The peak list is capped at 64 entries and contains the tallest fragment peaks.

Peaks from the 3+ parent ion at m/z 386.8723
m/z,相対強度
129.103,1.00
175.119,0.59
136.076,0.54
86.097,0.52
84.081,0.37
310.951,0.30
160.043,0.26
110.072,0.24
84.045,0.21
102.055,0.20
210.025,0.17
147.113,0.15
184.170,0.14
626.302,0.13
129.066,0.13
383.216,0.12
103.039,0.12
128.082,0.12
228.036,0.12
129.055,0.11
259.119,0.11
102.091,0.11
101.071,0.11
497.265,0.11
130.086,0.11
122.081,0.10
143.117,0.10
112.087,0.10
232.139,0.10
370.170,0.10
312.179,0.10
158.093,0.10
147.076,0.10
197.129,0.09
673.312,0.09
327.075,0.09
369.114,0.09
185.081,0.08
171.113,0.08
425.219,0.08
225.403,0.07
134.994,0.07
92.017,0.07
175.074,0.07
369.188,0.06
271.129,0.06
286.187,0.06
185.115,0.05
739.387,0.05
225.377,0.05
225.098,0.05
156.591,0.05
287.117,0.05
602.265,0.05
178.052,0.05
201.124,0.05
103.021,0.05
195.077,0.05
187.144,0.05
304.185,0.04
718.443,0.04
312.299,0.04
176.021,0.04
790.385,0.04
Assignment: YKQLENAHR - 0.99
Molecular formula: C50H79N17O15
Precursor mass error: +0.8 ppm
Source protein: tRNA pseudouridine synthase 1 (PUS1, Q12211)
Organism: Saccharomyces cerevisiae
Measured neutral mass: 1157.595 Da
Order not shown by the fragments: Y1-Q3
Explained peaks:
175.12	y1
312.18	y2
156.59	y2^2
383.22	y3
497.27	y4
626.30	y5
739.39	y6
158.09	y1-NH3
425.22	y7-H2O^2
84.05	imm. E-H2O
84.08	imm. K-NH3
86.10	imm. L/I
101.07	imm. Q
102.06	imm. E
110.07	imm. H
112.09	imm. R-NH3
136.08	imm. Y

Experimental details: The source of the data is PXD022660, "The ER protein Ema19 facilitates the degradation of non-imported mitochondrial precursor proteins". Species listed for the study: Chlamydomonas reinhardtii and Saccharomyces cerevisiae. Sample details: material: cell lysate; medium: full medium with 2% glucose; extract: GFP-Trap co-immunoprecipitation, on-bead tryptic digest. Digestion protease: trypsin. The mass spectrometer was Q Exactive HF. Fragment m/z values are singly charged equivalents where a charge could be assigned, and as recorded otherwise.